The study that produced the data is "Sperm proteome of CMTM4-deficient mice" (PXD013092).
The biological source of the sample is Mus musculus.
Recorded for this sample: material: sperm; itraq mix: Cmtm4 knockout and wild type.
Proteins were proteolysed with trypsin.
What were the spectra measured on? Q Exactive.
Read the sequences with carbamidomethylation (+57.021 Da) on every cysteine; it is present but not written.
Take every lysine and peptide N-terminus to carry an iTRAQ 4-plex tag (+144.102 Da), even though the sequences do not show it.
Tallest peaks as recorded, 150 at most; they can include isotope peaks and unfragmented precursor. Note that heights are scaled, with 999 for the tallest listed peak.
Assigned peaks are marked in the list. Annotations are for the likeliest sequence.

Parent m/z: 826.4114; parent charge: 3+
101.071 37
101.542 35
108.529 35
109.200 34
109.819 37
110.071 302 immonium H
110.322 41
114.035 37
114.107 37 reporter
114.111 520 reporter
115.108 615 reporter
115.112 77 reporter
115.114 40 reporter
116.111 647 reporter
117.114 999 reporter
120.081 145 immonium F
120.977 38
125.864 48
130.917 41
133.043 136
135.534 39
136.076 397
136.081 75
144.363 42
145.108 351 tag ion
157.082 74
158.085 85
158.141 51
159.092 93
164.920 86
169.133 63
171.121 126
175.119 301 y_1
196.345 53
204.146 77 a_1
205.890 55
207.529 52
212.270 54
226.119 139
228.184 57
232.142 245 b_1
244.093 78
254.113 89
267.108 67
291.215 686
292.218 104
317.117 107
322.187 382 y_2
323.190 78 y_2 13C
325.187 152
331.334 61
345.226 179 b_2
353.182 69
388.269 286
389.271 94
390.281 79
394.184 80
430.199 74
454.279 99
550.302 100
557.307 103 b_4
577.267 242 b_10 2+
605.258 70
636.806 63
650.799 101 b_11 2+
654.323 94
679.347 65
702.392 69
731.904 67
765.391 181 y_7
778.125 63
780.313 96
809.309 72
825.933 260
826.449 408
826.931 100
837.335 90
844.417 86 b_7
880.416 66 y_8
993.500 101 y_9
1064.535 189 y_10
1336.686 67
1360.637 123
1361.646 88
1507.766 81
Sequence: SIPDGTEHGDFLALDLGGTN[Deamidated]FR (prob. 85%)
Modified residues: deamidation on N20
Formula: C106[13C]3H165N28[15N]O37
Monoisotopic mass: 2476.1992 Da
Error: +5.3 ppm
Backbone bonds with an ion: 12 of 21
Order not fixed by the main ion series: P3-D4, G5-E7, H8-D10, L16-N20